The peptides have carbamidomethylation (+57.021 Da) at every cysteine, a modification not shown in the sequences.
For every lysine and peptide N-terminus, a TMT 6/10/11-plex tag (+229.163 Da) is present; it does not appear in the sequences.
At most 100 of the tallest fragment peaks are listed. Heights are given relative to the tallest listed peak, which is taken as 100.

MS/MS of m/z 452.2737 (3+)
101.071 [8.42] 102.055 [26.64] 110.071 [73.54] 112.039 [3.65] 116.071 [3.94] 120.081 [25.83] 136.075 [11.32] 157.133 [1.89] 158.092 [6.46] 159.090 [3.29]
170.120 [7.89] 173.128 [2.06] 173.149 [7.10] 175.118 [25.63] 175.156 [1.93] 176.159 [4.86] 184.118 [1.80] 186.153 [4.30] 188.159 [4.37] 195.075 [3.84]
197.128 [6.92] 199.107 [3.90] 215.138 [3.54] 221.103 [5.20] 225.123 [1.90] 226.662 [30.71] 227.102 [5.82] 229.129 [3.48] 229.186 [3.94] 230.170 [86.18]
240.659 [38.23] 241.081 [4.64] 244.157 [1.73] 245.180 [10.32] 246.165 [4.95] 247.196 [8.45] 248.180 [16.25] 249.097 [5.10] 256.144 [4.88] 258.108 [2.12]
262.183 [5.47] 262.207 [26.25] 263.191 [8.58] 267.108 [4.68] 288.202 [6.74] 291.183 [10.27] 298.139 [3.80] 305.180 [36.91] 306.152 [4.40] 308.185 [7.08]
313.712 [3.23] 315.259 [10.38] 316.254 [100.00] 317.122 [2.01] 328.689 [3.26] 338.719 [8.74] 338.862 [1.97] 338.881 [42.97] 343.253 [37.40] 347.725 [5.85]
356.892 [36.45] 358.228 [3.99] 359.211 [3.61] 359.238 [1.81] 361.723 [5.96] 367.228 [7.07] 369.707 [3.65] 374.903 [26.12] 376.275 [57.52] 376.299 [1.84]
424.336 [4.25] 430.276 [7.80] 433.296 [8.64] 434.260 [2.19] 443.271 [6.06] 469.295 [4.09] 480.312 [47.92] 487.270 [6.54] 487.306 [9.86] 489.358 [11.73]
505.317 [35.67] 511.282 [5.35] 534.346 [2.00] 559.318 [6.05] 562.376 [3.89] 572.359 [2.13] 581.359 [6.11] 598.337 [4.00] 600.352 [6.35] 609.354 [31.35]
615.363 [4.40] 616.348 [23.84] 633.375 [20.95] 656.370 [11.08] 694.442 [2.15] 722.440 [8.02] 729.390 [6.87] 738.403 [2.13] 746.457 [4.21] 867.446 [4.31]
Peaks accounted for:
101.071	Imm-Q
102.055	Imm-E
110.071	Imm-H
184.118	b1(2+)
230.170	intact tag
240.659	b2(2+)
245.180	y2(2+)
305.180	b3(2+)
367.228	b1
376.275	y1
480.312	b2
489.358	y2
581.359	a3
609.354	b3
738.403	b4
746.457	y4
Putative peptide: HLEEQLK
How sure: 60%
Could also be: LEHLQEK (prob. 20%)
The fragments do not clearly separate these candidates.
Measured neutral mass: 1353.799 Da

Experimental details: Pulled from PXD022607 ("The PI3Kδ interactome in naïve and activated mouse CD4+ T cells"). The material is from Mus musculus. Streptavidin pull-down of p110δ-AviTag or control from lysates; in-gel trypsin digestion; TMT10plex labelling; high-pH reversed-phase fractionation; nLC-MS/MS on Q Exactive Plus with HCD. Sample conditions: material: CD4+ T cell blasts; extract: streptavidin affinity purification; mixed: p110δ-AviTag vs control pull-down, unstimulated vs TCR-stimulated. Proteins were proteolysed with trypsin. Acquired on Q Exactive Plus with HCD.